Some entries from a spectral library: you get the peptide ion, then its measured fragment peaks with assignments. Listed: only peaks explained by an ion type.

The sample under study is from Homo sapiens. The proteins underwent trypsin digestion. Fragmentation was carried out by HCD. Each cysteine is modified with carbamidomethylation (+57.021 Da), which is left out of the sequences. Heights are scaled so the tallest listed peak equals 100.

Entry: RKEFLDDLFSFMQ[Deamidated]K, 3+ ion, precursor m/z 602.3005
(120.081 100) (immonium F)
(788.362 100) (y6)
(641.295 83) (y5)
(904.450 63) (b7)
(407.194 38) (y3)
(554.263 36) (y4)
(258.144 35) (y2-H2O)
(452.728 31) (b7²⁺)
(276.155 26) (y2)
(561.313 25) (b4)
(129.102 24) (y1-H2O)
(395.216 24) (b6²⁺)
(533.318 23) (a4)
(233.164 22) (int FL-CO)
(414.245 21) (b3)
(674.399 21) (b5)
(201.123 21) (int LD-CO)
(235.107 21) (int FS)
(207.112 21) (int FS-CO)
(1017.524 20) (b8)
(886.441 18) (b7-H2O)
(646.402 18) (a5)
(147.112 17) (y1)
(901.446 16) (y7)
(364.164 16) (int FSF-H2O)
(130.086 14) (y1-NH3)
(261.089 14) (int MQ[Deamidated])
(344.144 14) (int LDD)
(1131.500 13) (y9)
(1016.480 12) (y8)
(382.176 12) (int FSF)
(285.202 12) (b2)
(229.118 11) (int LD)
(443.724 10) (b7-H2O²⁺)
(366.147 9) (int SFM)
(495.191 8) (int SFMQ[Deamidated])
(261.159 8) (int FL)
(770.351 7) (y6-H2O)
(772.397 7) (b6-NH3)
(396.233 7) (b3-H2O)
Match probability: 0.99